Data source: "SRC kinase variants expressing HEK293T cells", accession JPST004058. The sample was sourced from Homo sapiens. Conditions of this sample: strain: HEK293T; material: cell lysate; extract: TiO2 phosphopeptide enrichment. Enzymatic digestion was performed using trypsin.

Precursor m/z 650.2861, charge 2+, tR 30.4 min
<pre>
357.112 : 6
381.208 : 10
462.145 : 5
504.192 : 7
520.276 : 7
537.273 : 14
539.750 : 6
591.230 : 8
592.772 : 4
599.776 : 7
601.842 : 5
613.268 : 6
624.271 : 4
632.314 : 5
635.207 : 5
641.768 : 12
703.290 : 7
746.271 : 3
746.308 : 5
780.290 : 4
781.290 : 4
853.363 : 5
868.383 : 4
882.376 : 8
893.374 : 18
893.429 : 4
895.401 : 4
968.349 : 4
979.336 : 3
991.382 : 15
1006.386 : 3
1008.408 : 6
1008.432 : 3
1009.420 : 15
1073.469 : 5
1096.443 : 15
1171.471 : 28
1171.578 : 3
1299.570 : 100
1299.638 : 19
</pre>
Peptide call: KYDIY[+79.9663]FADGK - 0.99
Mods: phosphorylation on Y5; Molecular formula: C58H83N12O20P; Precursor mass error: -0.6 ppm; Intensity explained: 60%; Bond coverage: 6 of 9; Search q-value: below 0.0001; From protein: E3 ubiquitin-protein ligase ZNF598 (ZNF598, Q86UK7); Taxon: Homo sapiens
Assignments:
- 462.145: internal Y[+79.9663]FA
- 504.192: internal IY[+79.9663]F
- 520.276: b4
- 537.273: y5
- 635.207: internal YDIY[+79.9663]
- 641.768: precursor-NH3(2+)
- 746.271: b5-NH3
- 780.290: y6
- 893.374: y7
- 991.382: y8-NH3
- 1008.408: y8
- 1096.443: b8
- 1171.471: y9
- 1299.570: precursor